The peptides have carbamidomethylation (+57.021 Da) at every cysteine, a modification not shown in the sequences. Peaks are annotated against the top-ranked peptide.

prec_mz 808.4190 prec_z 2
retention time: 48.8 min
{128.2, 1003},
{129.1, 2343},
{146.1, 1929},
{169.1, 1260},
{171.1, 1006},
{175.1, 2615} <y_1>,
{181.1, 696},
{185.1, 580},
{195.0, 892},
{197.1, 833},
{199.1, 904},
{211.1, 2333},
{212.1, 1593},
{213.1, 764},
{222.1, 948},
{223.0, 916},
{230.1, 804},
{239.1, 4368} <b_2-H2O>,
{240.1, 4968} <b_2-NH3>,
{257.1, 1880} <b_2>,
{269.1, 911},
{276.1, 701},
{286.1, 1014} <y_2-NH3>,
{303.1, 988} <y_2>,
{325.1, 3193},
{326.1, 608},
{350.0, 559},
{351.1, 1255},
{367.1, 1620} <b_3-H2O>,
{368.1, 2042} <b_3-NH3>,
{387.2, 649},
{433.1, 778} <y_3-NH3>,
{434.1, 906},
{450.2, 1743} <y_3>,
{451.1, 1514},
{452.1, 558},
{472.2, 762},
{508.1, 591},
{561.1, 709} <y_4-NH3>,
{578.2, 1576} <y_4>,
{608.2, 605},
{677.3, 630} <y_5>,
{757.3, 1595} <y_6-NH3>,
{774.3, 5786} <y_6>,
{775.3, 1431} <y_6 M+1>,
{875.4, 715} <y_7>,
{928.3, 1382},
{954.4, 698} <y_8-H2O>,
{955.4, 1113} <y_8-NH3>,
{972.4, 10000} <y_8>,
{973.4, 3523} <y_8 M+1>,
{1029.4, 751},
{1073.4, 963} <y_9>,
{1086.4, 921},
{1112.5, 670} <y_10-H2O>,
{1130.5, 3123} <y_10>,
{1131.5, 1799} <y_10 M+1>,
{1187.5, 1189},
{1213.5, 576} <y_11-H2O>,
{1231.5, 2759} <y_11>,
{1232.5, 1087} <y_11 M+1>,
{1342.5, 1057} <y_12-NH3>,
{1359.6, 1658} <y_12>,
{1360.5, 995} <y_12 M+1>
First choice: QQQTGTPTPVQFQR [very high, 99%]
Theoretical neutral mass: 1614.8114 Da; Mass error: +7.4 ppm; Order not shown by the fragments: none

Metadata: Species listed for the study: Vibrio cholerae O1 biovar El Tor str. N16961 and Vibrio phage ICP1_2006_E. Recorded for this sample: strain: ICP1_2006_Dha_E deltaCRISPR deltacas2-3; material: purified ICP1 virions; genotype: PLE-negative host; treatment: infection with ICP1_2006_Dha_E deltaCRISPR deltacas2-3 at MOI 2.5. Digestion was done with trypsin. How were the spectra acquired? On Orbitrap Fusion Lumos, using HCD. MS2 resolution: low (0.5 m/z tolerance).